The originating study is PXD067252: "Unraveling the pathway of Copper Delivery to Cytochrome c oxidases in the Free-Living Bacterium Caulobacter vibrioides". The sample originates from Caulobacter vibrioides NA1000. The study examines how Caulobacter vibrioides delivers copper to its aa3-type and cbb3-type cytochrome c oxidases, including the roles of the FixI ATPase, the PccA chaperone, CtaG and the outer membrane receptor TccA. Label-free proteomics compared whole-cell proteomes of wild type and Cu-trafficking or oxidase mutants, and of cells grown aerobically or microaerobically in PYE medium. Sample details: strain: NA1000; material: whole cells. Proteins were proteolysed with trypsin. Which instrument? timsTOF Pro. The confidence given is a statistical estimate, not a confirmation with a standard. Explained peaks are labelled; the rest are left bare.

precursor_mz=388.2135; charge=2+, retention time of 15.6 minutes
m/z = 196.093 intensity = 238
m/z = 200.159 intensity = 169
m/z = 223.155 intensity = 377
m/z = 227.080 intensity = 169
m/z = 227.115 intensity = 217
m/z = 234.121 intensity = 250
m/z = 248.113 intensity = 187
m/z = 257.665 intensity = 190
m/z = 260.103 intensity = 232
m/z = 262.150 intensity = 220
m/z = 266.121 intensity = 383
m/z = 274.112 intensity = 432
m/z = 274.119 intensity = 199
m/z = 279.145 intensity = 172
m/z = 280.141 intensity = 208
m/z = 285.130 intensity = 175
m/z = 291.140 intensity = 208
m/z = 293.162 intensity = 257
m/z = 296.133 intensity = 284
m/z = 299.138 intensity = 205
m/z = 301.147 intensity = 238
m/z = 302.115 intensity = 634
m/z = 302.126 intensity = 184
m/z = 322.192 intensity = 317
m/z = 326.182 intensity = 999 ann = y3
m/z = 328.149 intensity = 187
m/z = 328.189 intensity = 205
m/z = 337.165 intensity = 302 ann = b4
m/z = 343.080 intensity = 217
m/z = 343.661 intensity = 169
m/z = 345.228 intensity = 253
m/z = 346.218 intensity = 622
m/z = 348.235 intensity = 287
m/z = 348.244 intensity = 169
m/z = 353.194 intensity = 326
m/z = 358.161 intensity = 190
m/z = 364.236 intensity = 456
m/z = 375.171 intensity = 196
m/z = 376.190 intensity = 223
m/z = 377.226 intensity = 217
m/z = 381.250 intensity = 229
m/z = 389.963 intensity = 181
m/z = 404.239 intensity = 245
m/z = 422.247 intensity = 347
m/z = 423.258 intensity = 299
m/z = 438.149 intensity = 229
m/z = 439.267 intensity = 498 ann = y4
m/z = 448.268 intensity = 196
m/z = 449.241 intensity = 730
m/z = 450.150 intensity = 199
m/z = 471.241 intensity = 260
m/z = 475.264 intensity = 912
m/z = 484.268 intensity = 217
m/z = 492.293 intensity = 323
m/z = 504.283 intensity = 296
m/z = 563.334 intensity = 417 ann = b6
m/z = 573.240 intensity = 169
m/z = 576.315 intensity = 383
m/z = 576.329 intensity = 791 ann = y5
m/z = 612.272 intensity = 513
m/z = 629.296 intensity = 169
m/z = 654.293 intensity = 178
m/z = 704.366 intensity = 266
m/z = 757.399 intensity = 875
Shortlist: {"AGAHLLHG": 0.60, "another sequence or form": 0.40}